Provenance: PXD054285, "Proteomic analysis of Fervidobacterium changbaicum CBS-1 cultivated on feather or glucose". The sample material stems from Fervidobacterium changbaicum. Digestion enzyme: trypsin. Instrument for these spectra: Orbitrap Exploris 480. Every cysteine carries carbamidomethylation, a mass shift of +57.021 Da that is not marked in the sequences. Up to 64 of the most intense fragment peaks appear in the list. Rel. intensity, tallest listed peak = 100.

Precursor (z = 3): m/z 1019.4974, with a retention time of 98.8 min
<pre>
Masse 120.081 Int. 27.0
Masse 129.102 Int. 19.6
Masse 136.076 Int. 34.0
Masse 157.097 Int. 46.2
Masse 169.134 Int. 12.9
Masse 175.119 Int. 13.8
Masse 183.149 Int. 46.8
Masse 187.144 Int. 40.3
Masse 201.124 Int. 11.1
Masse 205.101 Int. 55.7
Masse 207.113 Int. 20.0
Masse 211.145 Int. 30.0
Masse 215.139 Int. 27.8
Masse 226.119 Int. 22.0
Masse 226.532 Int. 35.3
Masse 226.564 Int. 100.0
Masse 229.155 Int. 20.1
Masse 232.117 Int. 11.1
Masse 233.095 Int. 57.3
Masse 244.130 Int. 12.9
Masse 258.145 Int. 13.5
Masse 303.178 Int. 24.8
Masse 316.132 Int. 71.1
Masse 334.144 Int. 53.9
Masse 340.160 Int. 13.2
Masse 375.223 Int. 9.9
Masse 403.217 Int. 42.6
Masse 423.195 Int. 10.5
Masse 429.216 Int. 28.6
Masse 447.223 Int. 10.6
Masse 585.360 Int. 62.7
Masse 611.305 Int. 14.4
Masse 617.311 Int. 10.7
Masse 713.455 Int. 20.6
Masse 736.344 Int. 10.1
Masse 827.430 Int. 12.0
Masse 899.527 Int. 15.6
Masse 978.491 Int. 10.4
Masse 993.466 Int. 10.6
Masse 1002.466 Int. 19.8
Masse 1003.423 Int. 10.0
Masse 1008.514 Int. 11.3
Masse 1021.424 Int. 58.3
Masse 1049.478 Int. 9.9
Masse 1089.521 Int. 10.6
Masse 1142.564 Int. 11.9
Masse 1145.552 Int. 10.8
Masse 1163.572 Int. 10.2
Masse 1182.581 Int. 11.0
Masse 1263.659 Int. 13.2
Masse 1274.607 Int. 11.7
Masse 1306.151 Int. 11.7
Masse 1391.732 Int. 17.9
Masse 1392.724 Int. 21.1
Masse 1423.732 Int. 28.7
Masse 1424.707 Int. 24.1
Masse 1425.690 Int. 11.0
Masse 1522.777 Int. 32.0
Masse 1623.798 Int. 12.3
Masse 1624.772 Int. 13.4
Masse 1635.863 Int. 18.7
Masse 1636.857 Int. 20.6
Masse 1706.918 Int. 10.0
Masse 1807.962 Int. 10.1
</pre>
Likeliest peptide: TMTIYYDTLM(+15.99)TAIVCSNYWKPIVEK (0.99)
Molecular formula: C139H214N30O41S3
Calculated mass: 3055.4745 Da
Error: -1.3 ppm
Explained intensity: 40%
Cleavages seen: 14 of 24
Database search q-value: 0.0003
Protein: ABC transporter substrate-binding protein (CBS1_04840, A0ABX5QRL8)
Protein positions: 150-174
Neutral mass: 3055.470 Da
Ions assigned: 129.102 (y1-18), 136.076 (immonium Y), 205.101 (a2), 233.095 (b2), 258.145 (y2-18), 316.132 (b3-18), 334.144 (b3), 375.223 (y3), 429.216 (b4-18), 447.223 (b4), 585.360 (y5), 713.455 (y6), 899.527 (y7), 1142.564 (y19(2+)), 1263.659 (y10), 1423.732 (y11), 1522.777 (y12), 1635.863 (y13), 1636.857 (y13 isotope), 1706.918 (y14), 1807.962 (y15)